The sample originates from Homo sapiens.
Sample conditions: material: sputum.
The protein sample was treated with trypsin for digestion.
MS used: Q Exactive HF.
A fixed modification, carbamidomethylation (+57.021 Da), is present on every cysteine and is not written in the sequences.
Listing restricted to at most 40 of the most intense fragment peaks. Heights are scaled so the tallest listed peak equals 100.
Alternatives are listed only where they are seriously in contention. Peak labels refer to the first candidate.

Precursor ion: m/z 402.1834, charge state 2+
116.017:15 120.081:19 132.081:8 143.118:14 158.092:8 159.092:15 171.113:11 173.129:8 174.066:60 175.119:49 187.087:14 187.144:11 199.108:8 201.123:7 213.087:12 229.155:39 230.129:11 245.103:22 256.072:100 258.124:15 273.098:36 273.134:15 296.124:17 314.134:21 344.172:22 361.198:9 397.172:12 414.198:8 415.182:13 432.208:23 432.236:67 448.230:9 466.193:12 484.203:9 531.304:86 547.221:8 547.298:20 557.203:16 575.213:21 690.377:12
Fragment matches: a2 at 171.11, b2 at 199.11, y2 at 229.16, b3-H2O at 296.12, b3 at 314.13, b4-H2O at 397.17, b4 at 415.18, a5 at 547.22, b5-H2O at 557.20, b5 at 575.21
Best match: TPDTCPL
ID confidence: strong
Alternative assignments: n/a
Matched intensity: 19%
Taxon: Homo sapiens
Observed mass: 802.352 Da
Peptide ends: one end was not made by the enzyme